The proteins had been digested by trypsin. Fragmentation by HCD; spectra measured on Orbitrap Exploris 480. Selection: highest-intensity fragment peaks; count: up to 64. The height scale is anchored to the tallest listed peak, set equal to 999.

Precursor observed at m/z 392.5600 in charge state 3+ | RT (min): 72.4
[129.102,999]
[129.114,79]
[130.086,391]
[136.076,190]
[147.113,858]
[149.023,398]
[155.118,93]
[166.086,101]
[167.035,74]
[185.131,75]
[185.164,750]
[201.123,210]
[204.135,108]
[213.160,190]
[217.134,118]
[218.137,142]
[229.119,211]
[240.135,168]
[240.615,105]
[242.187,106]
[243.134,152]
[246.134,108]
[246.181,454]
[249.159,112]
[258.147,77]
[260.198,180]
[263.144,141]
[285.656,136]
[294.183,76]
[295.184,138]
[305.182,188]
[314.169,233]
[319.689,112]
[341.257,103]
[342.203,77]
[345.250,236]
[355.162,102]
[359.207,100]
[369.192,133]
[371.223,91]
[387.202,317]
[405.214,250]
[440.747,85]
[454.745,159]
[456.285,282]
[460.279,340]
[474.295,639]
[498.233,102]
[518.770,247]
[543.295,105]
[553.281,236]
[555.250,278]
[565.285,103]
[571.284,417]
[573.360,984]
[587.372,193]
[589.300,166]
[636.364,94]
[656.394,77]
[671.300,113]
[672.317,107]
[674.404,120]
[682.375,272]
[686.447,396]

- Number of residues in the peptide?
  It contains 10 residues.

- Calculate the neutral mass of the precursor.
  Taking the proton mass 1.00728 off the m/z and then multiplying by 3 gives 1174.658 Da.

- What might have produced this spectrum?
  EKFPSIEVVK
Confidence: 99%

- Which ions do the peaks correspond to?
  129.10 is y(1)-H2O, 130.09 is y(1)-NH3, 147.11 is y(1), 240.14 is b(2)-H2O, 246.18 is y(2), 258.15 is b(2), 342.20 is internal-IEV, 345.25 is y(3), 387.20 is b(3)-H2O, 405.21 is b(3), 456.29 is y(4)-H2O, 474.30 is y(4), 571.28 is b(5)-H2O, 587.37 is y(5), 589.30 is b(5), 656.39 is y(6)-H2O, 674.40 is y(6)

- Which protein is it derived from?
  TRAF-interacting protein with FHA domain-containing protein A (Tifa, Q793I8), residues 39 to 48.

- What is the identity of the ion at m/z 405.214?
  That's b(3) at m/z 405.214, in other words the first 3 residues (EKF), charge 1+.